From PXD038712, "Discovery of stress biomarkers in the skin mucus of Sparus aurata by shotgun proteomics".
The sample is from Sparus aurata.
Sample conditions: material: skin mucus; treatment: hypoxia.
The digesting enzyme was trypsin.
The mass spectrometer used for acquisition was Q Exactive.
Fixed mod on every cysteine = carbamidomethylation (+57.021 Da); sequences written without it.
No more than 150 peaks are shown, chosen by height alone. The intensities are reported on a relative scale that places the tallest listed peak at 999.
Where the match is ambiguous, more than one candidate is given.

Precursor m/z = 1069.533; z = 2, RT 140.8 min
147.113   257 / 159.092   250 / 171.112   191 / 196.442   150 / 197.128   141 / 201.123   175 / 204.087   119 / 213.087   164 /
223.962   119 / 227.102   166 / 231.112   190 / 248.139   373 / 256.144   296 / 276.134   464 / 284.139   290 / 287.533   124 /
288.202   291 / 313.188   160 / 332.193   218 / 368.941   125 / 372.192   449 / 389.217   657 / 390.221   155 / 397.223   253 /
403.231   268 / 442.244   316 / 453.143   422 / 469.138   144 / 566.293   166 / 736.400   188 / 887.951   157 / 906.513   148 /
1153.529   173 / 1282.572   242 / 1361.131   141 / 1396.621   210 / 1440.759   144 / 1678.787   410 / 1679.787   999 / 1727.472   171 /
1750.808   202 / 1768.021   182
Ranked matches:
* QFLAPWIESQDWAYAANK [fairly confident, 90%]
Formula: C101H140N24O28; Monoisotopic mass: 2137.0269 Da; Intensity explained: 50%; Backbone bonds with an ion: 9 of 17; Observed mass: 2137.051 Da
Matched peaks:
147.11: y1
159.09: Imm-W
248.14: a2
256.14: PW-CO internal
276.13: b2
284.14: PW internal
332.19: y3
372.19: b3-NH3
389.22: b3
390.22: b3 13C
397.22: PWI internal
403.23: y4
442.24: b4-H2O
566.29: y5
1153.53: y10
1282.57: y11
1678.79: y14